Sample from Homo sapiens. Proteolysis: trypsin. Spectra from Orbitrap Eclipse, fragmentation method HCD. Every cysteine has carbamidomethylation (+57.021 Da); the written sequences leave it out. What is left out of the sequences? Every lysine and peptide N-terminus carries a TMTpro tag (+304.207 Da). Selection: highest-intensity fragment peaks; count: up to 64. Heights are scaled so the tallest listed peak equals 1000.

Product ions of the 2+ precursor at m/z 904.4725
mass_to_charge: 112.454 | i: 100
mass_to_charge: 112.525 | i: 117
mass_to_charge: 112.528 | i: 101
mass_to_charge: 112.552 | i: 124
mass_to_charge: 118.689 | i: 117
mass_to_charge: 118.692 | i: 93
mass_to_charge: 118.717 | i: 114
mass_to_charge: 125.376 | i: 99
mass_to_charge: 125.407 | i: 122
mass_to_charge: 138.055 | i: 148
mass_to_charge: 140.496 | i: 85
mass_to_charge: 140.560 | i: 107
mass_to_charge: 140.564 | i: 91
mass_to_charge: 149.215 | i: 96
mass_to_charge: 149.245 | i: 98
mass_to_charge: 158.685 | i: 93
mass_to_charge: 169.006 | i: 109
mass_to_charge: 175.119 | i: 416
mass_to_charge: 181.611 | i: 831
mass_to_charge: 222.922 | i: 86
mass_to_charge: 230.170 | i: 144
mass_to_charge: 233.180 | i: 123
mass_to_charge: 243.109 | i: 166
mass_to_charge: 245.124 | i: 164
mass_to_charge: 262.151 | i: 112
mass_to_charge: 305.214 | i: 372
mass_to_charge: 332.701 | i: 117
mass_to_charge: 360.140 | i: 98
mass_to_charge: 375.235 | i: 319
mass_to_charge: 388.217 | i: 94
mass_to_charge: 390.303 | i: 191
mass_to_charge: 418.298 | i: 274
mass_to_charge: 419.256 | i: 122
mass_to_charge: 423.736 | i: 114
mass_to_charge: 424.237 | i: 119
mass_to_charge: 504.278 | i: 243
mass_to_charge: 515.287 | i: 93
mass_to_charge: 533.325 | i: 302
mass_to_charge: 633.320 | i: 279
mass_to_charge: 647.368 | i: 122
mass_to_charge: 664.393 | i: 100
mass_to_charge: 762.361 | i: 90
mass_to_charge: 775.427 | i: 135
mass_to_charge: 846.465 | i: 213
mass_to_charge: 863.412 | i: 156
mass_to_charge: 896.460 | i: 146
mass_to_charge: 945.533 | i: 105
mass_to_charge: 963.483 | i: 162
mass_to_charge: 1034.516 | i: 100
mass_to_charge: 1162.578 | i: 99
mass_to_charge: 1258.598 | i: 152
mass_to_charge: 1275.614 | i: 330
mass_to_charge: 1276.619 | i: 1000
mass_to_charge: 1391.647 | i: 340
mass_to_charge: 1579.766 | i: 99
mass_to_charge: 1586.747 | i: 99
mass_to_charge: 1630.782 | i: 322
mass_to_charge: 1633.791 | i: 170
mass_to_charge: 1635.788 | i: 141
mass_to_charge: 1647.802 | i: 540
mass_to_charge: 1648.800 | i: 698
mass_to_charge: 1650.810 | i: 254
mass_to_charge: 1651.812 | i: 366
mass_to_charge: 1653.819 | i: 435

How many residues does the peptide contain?
Peptide length = 13 residues.

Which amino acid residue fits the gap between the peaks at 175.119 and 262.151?
The spacing of 87.032 matches serine (S), whose residue mass is 87.032.

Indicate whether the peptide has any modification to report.
No modifications to list.

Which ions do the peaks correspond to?
175.119 is y1 +R | 262.151 is y2 +S | 375.235 is y3 +L | 504.278 is y4 +E | 633.320 is y5 +E | 762.361 is y6 +E | 863.412 is y7 +T | 1275.614 is y11 | 418.298 is b1 +L | 533.325 is b2 +D | 647.368 is b3 +N | 775.427 is b4 +Q | 846.465 is b5 +A | 945.533 is b6 +V | 245.124 is y2-NH3 | 1258.598 is y11-NH3 | 390.303 is a1 | 360.140 is internal-TEE | 305.214 is cleaved tag

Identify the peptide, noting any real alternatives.
LDNQAVTEEELSR (prob. 99%)

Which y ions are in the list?
y1, y2, y3, y4, y5, y6, y7 and y11.

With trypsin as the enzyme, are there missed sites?
Missed sites: 0.

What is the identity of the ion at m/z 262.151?
Peak at m/z 262.151, assigned y2: the last 2 residues (SR), charge 1+.